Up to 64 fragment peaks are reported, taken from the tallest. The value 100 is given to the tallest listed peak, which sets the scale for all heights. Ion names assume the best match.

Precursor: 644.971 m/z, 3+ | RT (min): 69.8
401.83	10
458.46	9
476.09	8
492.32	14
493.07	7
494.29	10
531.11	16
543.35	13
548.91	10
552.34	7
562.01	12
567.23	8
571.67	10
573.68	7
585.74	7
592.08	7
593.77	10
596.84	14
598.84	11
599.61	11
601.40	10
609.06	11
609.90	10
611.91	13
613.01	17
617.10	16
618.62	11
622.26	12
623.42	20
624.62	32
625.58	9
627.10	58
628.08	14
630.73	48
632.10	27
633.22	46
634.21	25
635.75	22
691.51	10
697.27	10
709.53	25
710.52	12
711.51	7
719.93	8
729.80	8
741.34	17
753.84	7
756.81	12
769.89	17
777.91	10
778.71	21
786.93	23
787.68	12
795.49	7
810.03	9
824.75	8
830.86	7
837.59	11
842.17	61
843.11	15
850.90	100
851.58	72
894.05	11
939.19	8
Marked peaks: [(492.32, "b8 2+"), (494.29, "y4"), (548.91, "b9 2+"), (596.84, "y10 2+"), (613.01, "b10 2+"), (622.26, "y5"), (709.53, "y6"), (710.52, "y6 iso1"), (729.80, "y12 2+"), (741.34, "b6"), (786.93, "y13 2+"), (837.59, "y7"), (850.90, "y14 2+"), (894.05, "b15 2+")]
Possible peptides:
1. TMQNLEIELQSQLSM(+15.99)K, carrying an aluminium ion in place of three protons (+23.958 Da) at an undetermined site (prob. 0.90)
Source protein: Keratin, type I cytoskeletal 14 (KRT14, P02533); Location: 337-352

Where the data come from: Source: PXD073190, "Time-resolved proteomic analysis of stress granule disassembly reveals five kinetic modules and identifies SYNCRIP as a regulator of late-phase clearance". Sample species: Homo sapiens. Conditions of this sample: strain: HEK293T; material: stress granule cores (cells); genotype: Halo-FLAG-G3BP1 expression; treatment: sodium arsenite stress then recovery, VL1 UV crosslinking; dose: 300 µM arsenite, 30 min; extract: anti-FLAG immunoprecipitation of G3BP1-proximal proteins. Proteins were proteolysed with trypsin. Spectra were acquired by CID fragmentation; the instrument was LTQ Orbitrap. The fragment scans are low resolution (about ±0.5 m/z).